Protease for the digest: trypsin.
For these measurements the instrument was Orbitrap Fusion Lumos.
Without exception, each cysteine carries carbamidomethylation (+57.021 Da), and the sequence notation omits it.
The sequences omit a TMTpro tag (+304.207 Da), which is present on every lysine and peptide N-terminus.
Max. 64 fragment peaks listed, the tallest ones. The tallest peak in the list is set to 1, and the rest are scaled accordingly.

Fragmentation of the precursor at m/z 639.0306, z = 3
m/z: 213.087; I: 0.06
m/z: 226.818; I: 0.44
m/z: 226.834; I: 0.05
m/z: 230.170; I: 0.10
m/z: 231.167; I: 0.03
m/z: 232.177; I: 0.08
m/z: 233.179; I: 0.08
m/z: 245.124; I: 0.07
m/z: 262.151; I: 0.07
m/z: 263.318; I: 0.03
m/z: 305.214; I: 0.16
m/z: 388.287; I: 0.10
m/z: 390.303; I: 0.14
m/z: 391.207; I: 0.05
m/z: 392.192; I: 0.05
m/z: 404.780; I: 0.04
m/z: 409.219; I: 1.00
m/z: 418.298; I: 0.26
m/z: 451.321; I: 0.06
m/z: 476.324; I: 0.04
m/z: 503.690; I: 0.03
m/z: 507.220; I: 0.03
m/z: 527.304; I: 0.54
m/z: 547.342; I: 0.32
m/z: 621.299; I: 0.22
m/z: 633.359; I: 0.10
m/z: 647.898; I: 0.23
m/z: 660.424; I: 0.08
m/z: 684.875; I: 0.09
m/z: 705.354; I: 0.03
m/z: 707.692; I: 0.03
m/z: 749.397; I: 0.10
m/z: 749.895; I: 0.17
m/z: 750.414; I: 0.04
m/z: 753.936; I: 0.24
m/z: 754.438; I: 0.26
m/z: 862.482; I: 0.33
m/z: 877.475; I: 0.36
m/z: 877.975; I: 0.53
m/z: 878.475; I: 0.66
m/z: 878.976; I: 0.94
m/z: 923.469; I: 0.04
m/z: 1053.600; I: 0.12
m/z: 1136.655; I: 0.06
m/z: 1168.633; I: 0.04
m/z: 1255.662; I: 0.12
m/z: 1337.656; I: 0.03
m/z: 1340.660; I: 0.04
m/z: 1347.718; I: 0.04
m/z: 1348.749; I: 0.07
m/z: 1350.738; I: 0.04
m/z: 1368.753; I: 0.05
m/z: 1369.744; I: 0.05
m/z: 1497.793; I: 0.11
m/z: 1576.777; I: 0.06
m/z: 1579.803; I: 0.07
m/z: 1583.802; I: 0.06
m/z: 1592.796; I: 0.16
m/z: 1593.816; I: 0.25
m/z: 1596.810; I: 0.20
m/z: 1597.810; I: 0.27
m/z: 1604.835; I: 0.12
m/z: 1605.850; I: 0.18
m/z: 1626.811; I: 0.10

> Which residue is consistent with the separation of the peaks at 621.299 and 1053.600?
That is a gap of 432.301, so it matches lysine (K) with a TMTpro tag (residue mass 432.302).

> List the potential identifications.
IEISDKPDFSR (0.99)

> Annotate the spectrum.
y3 (409.219) | y6(2+) (527.304) | b5 (862.482) | b2 (547.342) | b8(2+) 13C (754.438) | b1 (418.298) | b8(2+) (753.936) | b6(2+) (647.898) | y5 (621.299) | y10(2+) 13C (749.895) | tag ion (305.214) | a1 (390.303) | y8 (1255.662) | y6 (1053.600) | y10 (1497.793) | p-NH3(3+) (633.359) | y10(2+) (749.397) | y9(2+) (684.875) | b3 (660.424) | y2 (262.151) | y2-NH3 (245.124) | PD internal (213.087) | y3-NH3 (392.192) | y9 (1368.753) | y3-H2O (391.207) | y7 (1168.633) | y9-H2O (1350.738) | y4-NH3 (507.220)

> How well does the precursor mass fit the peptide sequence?
Computed m/z 639.0309, giving -0.4 ppm error.